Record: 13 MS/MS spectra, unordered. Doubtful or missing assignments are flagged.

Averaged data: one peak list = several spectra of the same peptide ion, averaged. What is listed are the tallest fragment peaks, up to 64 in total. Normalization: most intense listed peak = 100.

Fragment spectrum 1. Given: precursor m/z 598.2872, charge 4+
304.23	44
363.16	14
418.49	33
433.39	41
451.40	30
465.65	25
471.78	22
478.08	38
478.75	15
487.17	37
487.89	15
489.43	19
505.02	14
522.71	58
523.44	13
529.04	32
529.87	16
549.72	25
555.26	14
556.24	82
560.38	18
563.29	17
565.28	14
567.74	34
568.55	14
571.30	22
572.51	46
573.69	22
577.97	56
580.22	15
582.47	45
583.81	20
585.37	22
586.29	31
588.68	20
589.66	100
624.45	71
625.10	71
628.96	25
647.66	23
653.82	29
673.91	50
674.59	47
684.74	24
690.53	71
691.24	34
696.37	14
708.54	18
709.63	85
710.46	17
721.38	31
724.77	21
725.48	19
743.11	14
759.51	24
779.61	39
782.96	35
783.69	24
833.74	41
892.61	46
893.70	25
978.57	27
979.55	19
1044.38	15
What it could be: {"[iTRAQ8plex]-QYETM[Oxidation]AVLRPDMSEDER": "high, 99%"}
Formula: C92[13C]7H160N27[15N]O36S2
Assigned peaks: {"y(2)": 304.23, "y(9)++": 567.74, "y(10)++": 624.45, "y(11)++": 673.91, "y(12)++": 709.63, "y(13)++": 782.96, "y(14)++": 833.74, "y(14)+++": 556.24, "b(1)": 433.39, "b(3)": 725.48, "b(8)++": 628.96, "b(6) or b(15)++": 1044.38}

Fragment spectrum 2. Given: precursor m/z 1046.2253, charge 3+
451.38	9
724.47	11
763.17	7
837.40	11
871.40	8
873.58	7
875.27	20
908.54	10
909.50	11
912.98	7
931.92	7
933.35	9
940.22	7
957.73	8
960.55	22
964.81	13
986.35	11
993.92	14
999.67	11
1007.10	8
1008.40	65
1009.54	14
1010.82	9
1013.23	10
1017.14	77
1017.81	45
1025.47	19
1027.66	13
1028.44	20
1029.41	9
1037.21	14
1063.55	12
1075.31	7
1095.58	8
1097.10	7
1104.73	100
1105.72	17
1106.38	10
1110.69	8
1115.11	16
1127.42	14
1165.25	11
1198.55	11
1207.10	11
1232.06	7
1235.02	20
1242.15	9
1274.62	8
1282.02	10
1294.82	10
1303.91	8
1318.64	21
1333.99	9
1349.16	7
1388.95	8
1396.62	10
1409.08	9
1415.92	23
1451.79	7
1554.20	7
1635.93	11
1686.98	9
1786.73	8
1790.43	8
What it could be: {"[iTRAQ8plex]-TTGLTDAVQTGTGQLNGIPVALGVMDFR": "fairly high, 90%"}
Formula: C129[13C]7H226N37[15N]O44S
Assigned peaks: {"y(6)": 724.47, "y(7)": 837.40, "y(8)": 908.54, "y(10)": 1104.73, "y(13)": 1388.95, "y(16)": 1686.98, "b(14)": 1635.93, "b(15)++": 875.27, "b(16)++": 931.92, "b(17)++": 960.55, "b(18)++": 1017.14, "b(20)++": 1115.11, "b(18)-H2O++": 1008.40, "b(20)-H2O++": 1106.38, "y(19)-H2O++ or b(7)": 964.81, "y(10) isotope": 1105.72}

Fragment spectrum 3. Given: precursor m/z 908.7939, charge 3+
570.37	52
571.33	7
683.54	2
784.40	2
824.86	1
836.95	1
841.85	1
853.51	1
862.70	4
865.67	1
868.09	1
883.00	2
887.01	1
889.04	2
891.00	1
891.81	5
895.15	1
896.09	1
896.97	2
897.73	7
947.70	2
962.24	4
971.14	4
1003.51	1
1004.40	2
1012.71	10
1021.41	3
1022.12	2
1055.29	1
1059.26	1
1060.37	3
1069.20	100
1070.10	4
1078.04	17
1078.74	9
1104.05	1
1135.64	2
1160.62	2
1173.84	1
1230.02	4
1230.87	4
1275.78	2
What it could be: {"[iTRAQ8plex]-AVMDLLGMQTC[Carbamidomethyl]EGTETIPLNAR": "fairly high, 90%"}
Formula: C107[13C]7H194N31[15N]O38S3
Assigned peaks: {"y(5)": 570.37, "y(6)": 683.54, "y(7)": 784.40, "y(19)++": 1060.37, "b(7)": 1004.40, "b(15)++": 971.14, "b(16)++": 1021.41, "b(17)++": 1078.04, "b(16)-H2O++": 1012.71, "b(17)-H2O++": 1069.20, "y(5) isotope": 571.33}

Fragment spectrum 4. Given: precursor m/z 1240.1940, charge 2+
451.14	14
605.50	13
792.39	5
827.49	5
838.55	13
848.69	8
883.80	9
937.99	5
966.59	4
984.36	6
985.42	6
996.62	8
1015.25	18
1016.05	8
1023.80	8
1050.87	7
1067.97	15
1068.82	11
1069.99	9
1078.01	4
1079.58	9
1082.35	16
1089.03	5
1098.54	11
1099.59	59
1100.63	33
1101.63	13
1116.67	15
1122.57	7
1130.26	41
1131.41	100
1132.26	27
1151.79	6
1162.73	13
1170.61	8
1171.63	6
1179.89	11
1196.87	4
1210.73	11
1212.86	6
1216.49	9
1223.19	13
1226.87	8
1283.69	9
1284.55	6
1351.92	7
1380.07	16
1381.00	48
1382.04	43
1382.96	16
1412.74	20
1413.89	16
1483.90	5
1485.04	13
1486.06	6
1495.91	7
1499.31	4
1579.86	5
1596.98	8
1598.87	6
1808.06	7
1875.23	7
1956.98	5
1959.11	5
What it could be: {"[iTRAQ8plex]-GNESYEDAIEALK[iTRAQ8plex]K[iTRAQ8plex]": "high, 99%"}
Formula: C88[13C]21H179N26[15N]3O35
Assigned peaks: {"y(1)": 451.14, "y(2)": 883.80, "y(3)": 996.62, "y(4)": 1067.97, "y(5)": 1196.87, "y(7)": 1381.00, "y(8)": 1495.91, "y(11)": 1875.23, "y(11)++": 937.99, "b(3)": 605.50, "b(6)": 984.36, "b(7)": 1099.59, "b(8)": 1170.61, "b(9)": 1283.69, "b(10)": 1412.74, "b(11)": 1483.90, "b(12)": 1596.98, "b(13)++": 1015.25, "y(5)-NH3": 1179.89, "b(5)-NH3": 838.55, "b(6)-H2O": 966.59, "b(12)-NH3": 1579.86, "a(5)": 827.49, "y(4) isotope": 1068.82, "b(7) isotope": 1100.63, "b(8) isotope": 1171.63, "b(9) isotope": 1284.55, "y(7) isotope": 1382.04, "b(10) isotope": 1413.89}

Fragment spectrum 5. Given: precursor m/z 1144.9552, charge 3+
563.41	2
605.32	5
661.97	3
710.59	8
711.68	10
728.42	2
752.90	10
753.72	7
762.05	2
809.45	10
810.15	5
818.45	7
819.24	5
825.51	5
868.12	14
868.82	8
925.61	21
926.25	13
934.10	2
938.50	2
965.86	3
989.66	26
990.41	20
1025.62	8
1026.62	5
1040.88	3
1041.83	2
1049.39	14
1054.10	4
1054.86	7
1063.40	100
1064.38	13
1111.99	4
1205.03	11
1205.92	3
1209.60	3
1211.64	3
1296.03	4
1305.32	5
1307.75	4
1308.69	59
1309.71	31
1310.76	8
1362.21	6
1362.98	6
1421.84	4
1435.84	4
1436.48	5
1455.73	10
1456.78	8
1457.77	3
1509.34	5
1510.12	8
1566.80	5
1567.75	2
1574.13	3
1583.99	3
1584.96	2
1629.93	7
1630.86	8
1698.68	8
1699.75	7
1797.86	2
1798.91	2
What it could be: {"[iTRAQ8plex]-IK[iTRAQ8plex]DEDIVTLVDQFPGQ[Deamidated]SIDFFGALR": "high, 99%"}
Formula: C143[13C]14H246N36[15N]2O47
Assigned peaks: {"y(5)": 563.41, "y(6)": 710.59, "y(7)": 825.51, "y(8)": 938.50, "y(9)": 1025.62, "y(11)": 1211.64, "y(12)": 1308.69, "y(13)": 1455.73, "y(13)++": 728.42, "y(14)": 1583.99, "y(16)": 1797.86, "b(5)": 1209.60, "b(6)++": 661.97, "b(7)": 1421.84, "b(7)++": 711.68, "b(8)++": 762.05, "b(10)++": 868.12, "b(11)++": 925.61, "b(12)++": 989.66, "b(13)++": 1063.40, "b(16)++": 1205.03, "b(19)++": 1362.21, "b(20)++": 1435.84, "b(21)++": 1509.34, "b(24)++": 1629.93, "y(14)-NH3": 1566.80, "y(9) isotope": 1026.62, "y(12) isotope": 1309.71, "y(13) isotope": 1456.78, "y(14)-NH3 isotope": 1567.75, "y(14) isotope": 1584.96, "y(16) isotope": 1798.91}

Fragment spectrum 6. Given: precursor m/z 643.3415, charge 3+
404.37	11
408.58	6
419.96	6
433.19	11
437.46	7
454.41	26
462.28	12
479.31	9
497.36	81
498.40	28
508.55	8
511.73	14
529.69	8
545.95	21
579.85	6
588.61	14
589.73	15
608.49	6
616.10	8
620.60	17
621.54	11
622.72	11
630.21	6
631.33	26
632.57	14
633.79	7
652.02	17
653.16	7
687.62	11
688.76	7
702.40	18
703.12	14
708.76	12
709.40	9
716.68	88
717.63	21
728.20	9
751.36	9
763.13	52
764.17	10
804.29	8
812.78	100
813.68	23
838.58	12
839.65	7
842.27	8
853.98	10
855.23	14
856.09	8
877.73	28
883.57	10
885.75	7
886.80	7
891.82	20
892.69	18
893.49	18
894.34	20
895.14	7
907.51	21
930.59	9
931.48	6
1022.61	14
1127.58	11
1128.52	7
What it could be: {"[iTRAQ8plex]-LGISYPELTEM[Oxidation]QAR": "fairly high, 90%"}
Formula: C77[13C]7H138N21[15N]O27S
Assigned peaks: {"y(6)": 751.36, "y(7)++": 433.19, "y(8)++": 497.36, "y(9)++": 545.95, "b(5)": 838.58, "b(12)++": 842.27, "b(13)++": 877.73, "b(5) isotope": 839.65}

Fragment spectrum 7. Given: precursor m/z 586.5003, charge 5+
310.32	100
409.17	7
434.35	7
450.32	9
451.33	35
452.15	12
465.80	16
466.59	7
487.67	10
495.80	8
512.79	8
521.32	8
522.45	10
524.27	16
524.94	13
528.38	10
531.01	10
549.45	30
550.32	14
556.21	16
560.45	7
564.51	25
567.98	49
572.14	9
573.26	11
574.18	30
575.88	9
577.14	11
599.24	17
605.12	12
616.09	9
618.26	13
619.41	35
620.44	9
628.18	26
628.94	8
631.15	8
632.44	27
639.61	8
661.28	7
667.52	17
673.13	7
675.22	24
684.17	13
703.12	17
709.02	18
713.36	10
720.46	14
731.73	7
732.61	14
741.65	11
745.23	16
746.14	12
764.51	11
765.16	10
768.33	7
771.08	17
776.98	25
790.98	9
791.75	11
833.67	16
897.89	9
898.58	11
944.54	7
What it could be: {"[iTRAQ8plex]-MGINPIMM[Oxidation]SAGELESGNAGEPAK[iTRAQ8plex]": "low, 60%", "[iTRAQ8plex]-MGINPIM[Oxidation]MSAGELESGNAGEPAK[iTRAQ8plex]": "very low, 30%"}
The fragments leave the site open.
Assigned peaks (top candidate): {"y(1)": 451.33, "y(2)": 522.45, "y(3)": 619.41, "y(3)++": 310.32, "y(9)++": 567.98, "b(4)": 720.46, "b(12)++": 776.98, "b(13)++": 833.67, "b(14)++": 897.89, "y(1)-NH3": 434.35, "y(1) isotope": 452.15, "y(3) isotope": 620.44}

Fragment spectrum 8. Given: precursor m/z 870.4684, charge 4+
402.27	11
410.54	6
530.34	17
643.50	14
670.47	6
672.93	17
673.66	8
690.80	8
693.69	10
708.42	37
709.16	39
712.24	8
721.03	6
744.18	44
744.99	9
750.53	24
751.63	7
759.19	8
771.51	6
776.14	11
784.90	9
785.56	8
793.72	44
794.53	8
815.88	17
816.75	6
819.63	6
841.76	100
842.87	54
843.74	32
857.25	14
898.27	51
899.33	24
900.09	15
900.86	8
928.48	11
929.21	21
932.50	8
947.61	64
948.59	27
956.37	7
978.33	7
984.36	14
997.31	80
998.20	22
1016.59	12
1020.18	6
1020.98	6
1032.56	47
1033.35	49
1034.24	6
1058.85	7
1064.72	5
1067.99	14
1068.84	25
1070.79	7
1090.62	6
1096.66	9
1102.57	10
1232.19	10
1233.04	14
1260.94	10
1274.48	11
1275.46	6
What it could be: {"[iTRAQ8plex]-LC[Carbamidomethyl]QLIDEYTQILVVAADNVGSTQLQNIR": "high, 99%"}
Formula: C144[13C]7H252N41[15N]O49S
Assigned peaks: {"y(3)": 402.27, "y(4)": 530.34, "y(5)": 643.50, "y(6)": 771.51, "y(9)": 1016.59, "y(12)++": 672.93, "y(13)++": 708.42, "y(14)++": 744.18, "y(15)++": 793.72, "y(18)++": 956.37, "y(19)++": 1020.18, "y(20)++": 1070.79, "y(23)++": 1274.48, "b(4)": 819.63, "b(5)": 932.50, "b(14)++": 997.31, "b(15)++": 1032.56, "b(16)++": 1067.99, "b(19)++": 1232.19, "b(20)++": 1260.94}

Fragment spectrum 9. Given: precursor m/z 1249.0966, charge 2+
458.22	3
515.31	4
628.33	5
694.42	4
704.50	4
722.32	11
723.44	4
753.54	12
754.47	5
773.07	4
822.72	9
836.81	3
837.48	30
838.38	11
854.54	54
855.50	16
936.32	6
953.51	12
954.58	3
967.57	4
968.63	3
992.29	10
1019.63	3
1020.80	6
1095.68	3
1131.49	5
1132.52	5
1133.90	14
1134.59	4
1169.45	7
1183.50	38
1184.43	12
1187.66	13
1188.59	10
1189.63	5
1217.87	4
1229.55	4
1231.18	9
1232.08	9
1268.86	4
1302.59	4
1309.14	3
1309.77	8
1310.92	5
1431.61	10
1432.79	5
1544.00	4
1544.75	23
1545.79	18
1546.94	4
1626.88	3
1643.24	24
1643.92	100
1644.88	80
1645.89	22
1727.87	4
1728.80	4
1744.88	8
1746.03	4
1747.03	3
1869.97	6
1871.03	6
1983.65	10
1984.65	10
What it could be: {"[iTRAQ8plex]-C[Carbamidomethyl]FLELQVDGEEAYQ[Deamidated]TFSR": "low, 60%", "[iTRAQ8plex]-C[Carbamidomethyl]FLELQ[Deamidated]VDGEEAYQTFSR": "very low, 25%"}
The fragments leave the site open.
Assigned peaks (top candidate): {"y(9)": 1131.49, "y(14)": 1643.92, "y(14)++": 822.72, "b(4)": 854.54, "b(5)": 967.57, "b(6)": 1095.68, "b(8)": 1309.77, "y(14)-NH3": 1626.88, "b(4) isotope": 855.50, "y(9) isotope": 1132.52, "b(8) isotope": 1310.92, "y(14) isotope": 1644.88}

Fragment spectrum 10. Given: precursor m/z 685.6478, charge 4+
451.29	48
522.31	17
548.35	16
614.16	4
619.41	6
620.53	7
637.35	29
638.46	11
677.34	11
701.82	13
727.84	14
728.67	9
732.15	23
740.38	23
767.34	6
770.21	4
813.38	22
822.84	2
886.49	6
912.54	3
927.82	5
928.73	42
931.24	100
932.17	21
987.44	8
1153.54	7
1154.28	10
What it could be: {"[iTRAQ8plex]-K[iTRAQ8plex]ILVYGATYGGELEDAK[iTRAQ8plex]": "fairly high, 90%"}
Formula: C104[13C]21H203N28[15N]3O36
Assigned peaks: {"y(1)": 451.29, "y(2)": 522.31, "y(3)": 637.35, "b(7)++": 677.34, "b(8)++": 727.84, "b(12)++": 931.24, "b(13)++": 987.44, "y(3)-H2O": 619.41, "y(3) isotope": 638.46}

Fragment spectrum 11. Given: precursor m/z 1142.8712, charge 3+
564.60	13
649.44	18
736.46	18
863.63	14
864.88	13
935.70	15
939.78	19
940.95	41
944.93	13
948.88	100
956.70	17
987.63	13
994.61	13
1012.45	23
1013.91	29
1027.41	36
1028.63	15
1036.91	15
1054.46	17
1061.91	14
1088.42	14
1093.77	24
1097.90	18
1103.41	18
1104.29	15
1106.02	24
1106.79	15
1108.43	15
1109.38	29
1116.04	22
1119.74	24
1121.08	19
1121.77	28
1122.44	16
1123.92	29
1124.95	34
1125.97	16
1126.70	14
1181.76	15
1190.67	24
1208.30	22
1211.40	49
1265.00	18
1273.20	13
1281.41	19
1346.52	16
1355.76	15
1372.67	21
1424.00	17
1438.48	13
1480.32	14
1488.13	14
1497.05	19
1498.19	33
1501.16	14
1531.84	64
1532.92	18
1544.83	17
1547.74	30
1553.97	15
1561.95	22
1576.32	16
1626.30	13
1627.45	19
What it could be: {"[iTRAQ8plex]-QMVTTFGM[Oxidation]SDIGPWSLMDSSAQSDVIM[Oxidation]R": "low, 45%", "[iTRAQ8plex]-QM[Oxidation]VTTFGMSDIGPWSLMDSSAQSDVIM[Oxidation]R": "very low, 25%", "[iTRAQ8plex]-QMVTTFGMSDIGPWSLM[Oxidation]DSSAQSDVIM[Oxidation]R": "very low, 10%", "[iTRAQ8plex]-QMVTTFGMSDIGPW[Oxidation]SLMDSSAQSDVIM[Oxidation]R": "very low, 5%", "other": "very low, 15%"}
The fragments leave the site open.
Assigned peaks (top candidate): {"y(5)": 649.44, "y(10)": 1109.38, "y(17)++": 948.88, "y(20)++": 1106.02, "y(22)++": 1208.30, "y(23)++": 1281.41, "b(6)": 1012.45, "b(11)": 1531.84, "b(16)-H2O++": 1027.41, "b(11) isotope": 1532.92}

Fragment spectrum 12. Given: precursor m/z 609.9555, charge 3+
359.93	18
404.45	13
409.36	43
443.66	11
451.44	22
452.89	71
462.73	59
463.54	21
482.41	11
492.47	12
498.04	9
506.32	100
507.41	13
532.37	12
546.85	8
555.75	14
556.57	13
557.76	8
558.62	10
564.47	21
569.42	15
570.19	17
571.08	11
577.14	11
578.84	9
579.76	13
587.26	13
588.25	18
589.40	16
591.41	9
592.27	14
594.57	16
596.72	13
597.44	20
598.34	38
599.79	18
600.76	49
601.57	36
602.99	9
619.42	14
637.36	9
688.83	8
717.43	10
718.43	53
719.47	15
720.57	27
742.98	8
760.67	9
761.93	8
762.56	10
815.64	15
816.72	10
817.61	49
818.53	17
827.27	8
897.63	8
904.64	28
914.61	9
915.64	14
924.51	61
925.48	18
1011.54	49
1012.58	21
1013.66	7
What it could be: {"[iTRAQ8plex]-AGADVVSPSDM[Oxidation]MDGR": "low, 45%", "[iTRAQ8plex]-AGADVVSPSDMM[Oxidation]DGR": "low, 45%"}
The fragments leave the site open.
Assigned peaks (top candidate): {"y(8)": 924.51, "y(8)++": 462.73, "y(9)": 1011.54, "y(9)++": 506.32, "b(4)": 619.42, "b(5)": 718.43, "b(6)": 817.61, "b(6)++": 409.36, "b(7)": 904.64, "b(7)++": 452.89, "a(4)": 591.41, "b(5) isotope": 719.47, "b(6) isotope": 818.53, "y(8) isotope": 925.48, "y(9) isotope": 1012.58}

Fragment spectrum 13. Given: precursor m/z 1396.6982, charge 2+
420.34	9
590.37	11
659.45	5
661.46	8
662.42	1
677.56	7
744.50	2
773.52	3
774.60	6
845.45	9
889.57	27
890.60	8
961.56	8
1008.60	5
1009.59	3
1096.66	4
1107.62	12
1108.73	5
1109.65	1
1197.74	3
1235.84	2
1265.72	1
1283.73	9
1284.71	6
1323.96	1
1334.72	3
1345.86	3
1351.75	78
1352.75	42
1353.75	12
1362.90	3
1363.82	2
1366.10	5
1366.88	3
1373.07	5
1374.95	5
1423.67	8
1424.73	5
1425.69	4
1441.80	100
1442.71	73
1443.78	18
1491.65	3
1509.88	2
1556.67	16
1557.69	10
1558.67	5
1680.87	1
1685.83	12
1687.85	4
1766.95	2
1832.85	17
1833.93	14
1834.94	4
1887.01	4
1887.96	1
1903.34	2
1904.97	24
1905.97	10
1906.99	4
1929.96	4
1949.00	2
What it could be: {"[iTRAQ8plex]-DLGSLVAFEDGTSTSYALASAQER": "high, 99%"}
Formula: C113[13C]7H190N31[15N]O44
Assigned peaks: {"y(6)": 661.46, "y(7)": 774.60, "y(8)": 845.45, "y(9)": 1008.60, "y(12)": 1283.73, "y(14)": 1441.80, "y(15)": 1556.67, "y(16)": 1685.83, "y(17)": 1832.85, "b(1)": 420.34, "b(4)": 677.56, "b(6)": 889.57, "b(8)": 1107.62, "b(10)": 1351.75, "b(12)": 1509.88, "y(12)-H2O": 1265.72, "y(14)-H2O": 1423.67, "y(18)-NH3": 1887.01, "b(4)-H2O": 659.45, "b(5)-NH3": 773.52, "b(10)-NH3": 1334.72, "b(15)-H2O": 1766.95, "b(16)-H2O": 1929.96, "y(5) or b(3)": 590.37, "y(6) isotope": 662.42, "b(6) isotope": 890.60, "y(9) isotope": 1009.59, "b(8) isotope": 1108.73, "y(12) isotope": 1284.71, "b(10) isotope": 1352.75, "y(14) isotope": 1442.71, "y(15) isotope": 1557.69, "y(17) isotope": 1833.93, "y(18)-NH3 isotope": 1887.96}

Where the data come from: Sample organism: Arabidopsis thaliana. Fragmented using CID. Low-resolution MS/MS; allow 0.5 m/z on fragment masses.